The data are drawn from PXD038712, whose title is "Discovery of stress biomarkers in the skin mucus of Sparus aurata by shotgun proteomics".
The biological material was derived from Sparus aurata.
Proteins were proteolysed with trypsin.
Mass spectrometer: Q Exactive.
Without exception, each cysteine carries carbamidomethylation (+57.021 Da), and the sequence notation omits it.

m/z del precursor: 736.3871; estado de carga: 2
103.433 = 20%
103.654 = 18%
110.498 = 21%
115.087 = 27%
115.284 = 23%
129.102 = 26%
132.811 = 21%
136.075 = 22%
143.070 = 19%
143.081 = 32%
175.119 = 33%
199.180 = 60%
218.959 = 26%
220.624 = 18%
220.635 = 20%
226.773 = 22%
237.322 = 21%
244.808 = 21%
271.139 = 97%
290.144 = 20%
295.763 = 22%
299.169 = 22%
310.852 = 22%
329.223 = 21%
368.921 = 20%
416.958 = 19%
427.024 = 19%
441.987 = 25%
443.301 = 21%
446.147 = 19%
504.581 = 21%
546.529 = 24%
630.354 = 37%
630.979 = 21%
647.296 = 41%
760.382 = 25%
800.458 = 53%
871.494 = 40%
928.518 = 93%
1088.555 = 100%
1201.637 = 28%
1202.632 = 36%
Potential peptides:
1. AAQLCGAGLAAVVDR [very strong, 99%]
Modified residues: only the fixed ones
Calculated monoisotopic mass: 1470.7613 Da
Precursor error: -1.1 ppm
Intensity explained: 48%
Cleavages seen: 9 of 14
From protein: Hexokinase-2 (hk2, A0A671Y8X4)
Taxon: Sparus aurata
Neutral mass: 1470.760 Da
Stretches of unproven order: G8-L9, A10-V13
Annotation:
175.119	y1
290.144	y2
630.354	y6
800.458	y8
871.494	y9
928.518	y10
1088.555	y11
1201.637	y12
143.081	b2
271.139	b3
115.087	a2
299.169	int(GAGL)
1202.632	y12 isotope